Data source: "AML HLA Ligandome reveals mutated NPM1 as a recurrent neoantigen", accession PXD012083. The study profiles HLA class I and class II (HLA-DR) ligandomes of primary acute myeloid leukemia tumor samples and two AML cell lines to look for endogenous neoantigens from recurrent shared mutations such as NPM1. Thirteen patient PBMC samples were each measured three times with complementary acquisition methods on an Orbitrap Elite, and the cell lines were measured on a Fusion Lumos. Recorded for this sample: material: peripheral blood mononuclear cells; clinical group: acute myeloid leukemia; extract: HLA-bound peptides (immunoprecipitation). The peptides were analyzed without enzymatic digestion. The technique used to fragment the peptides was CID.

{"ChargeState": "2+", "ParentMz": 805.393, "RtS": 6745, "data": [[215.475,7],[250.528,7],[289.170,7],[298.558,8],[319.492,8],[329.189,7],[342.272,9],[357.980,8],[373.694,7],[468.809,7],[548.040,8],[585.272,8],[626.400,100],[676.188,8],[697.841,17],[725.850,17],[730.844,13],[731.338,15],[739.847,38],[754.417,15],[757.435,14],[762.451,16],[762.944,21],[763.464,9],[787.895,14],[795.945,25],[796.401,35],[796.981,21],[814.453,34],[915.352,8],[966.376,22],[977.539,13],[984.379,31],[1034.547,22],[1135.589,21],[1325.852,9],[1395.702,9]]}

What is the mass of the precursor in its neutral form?
That works out to 1608.771 Da: (m/z − 1.00728) × 2.

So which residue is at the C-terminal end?
L/I, that is, leucine or isoleucine.

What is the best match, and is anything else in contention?
SQAGMTGYGMPRQIL
Reliability: firm, 99%

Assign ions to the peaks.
{"y5": 626.400, "y13++": 697.841, "b14-H2O++": 730.844, "b14-NH3++": 731.338, "b14++": 739.847, "y6": 757.435, "precursor-H2O++": 796.401, "y7": 814.453, "b10-H2O": 966.376, "y8": 977.539, "b10": 984.379, "y9": 1034.547, "y10": 1135.589}